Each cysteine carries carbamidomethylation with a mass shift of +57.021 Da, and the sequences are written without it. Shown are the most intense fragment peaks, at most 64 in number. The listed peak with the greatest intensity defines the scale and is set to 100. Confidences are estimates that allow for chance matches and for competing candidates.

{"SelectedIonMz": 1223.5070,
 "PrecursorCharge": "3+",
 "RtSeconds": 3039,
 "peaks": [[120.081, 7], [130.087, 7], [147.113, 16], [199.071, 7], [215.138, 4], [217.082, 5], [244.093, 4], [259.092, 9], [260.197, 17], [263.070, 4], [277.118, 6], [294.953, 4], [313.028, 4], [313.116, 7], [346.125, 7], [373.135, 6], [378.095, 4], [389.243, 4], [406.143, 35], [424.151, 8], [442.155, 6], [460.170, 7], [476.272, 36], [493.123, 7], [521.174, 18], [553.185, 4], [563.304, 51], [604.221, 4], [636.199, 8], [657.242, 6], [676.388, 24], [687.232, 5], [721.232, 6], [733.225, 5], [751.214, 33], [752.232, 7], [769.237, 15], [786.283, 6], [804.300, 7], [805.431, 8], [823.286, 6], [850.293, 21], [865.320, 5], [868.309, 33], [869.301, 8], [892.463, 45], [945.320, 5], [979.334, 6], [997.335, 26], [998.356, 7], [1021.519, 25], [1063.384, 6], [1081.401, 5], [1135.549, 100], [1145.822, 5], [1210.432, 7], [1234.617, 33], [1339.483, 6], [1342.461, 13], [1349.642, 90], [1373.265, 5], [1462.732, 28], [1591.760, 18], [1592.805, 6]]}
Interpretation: EFM(ox)DDDVETEDFEENSEEIDVNESELSSEIK (confidence 0.99)
Chemical formula: C151H226N34O70S; Calculated monoisotopic mass: 3667.4891 Da; Precursor mass error: +2.8 ppm; Matched intensity: 76%; Bonds covered: 18 of 30; Protein match: Calmegin (CLGN, O14967); Protein positions: 20-50; Taxon: Homo sapiens; Measured neutral mass: 3667.499 Da; Order taken from the database: E1-F2, E8-D11, F12-E17, N22-E23
Annotation:
ion	m/z
y1	147.113
y2	260.197
y3	389.243
y4	476.272
y5	563.304
y6	676.388
y7	805.431
y8	892.463
y10	1135.549
y11	1234.617
y12	1349.642
y13	1462.732
y14	1591.760
b2	277.118
b3	424.151
b6	769.237
b7	868.309
b11	1342.461
y1-NH3	130.087
b3-H2O	406.143
b4-H2O	521.174
b5-H2O	636.199
b7-CH4SO	804.300
b7-H2O	850.293
b8-H2O	979.334
int SE-H2O	199.071
int SE	217.082
int EN	244.093
int EE	259.092
int M(ox)D	263.070
int TED	346.125
int EEN	373.135
int M(ox)DD	378.095
int EENS	460.170
int M(ox)DDD	493.123
immonium F	120.081

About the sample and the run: This one is from Homo sapiens. Fragment ions were generated by HCD.